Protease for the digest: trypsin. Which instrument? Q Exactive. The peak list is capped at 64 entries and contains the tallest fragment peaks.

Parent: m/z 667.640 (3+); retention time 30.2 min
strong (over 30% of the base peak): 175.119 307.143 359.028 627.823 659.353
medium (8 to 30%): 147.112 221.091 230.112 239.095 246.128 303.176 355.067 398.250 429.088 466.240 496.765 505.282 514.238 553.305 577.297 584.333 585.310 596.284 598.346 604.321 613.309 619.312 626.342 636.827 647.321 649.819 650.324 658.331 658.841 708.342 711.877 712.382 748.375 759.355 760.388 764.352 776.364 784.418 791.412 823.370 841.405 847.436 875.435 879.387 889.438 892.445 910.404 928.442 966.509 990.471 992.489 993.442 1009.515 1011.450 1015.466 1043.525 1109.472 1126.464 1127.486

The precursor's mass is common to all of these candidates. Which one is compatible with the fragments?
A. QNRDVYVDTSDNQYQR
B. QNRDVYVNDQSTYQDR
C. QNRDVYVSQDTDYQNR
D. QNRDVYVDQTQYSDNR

Option: A; peptide: QNRDVYVDTSDNQYQR. b and y ions matched to peaks: 13 for A, 6 for B, 6 for C and 8 for D.

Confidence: 0.99
Identified fragments:
y1	175.119
y2	303.176
y3	466.240
b4	514.238
a5	585.310
b5-NH3	596.284
b5	613.309
y5	708.342
a6	748.375
b6	776.364
y6	823.370
a7	847.436
b7	875.435
y7	910.404
b8	990.471
y8-H2O	993.442
y8	1011.450
y9	1126.464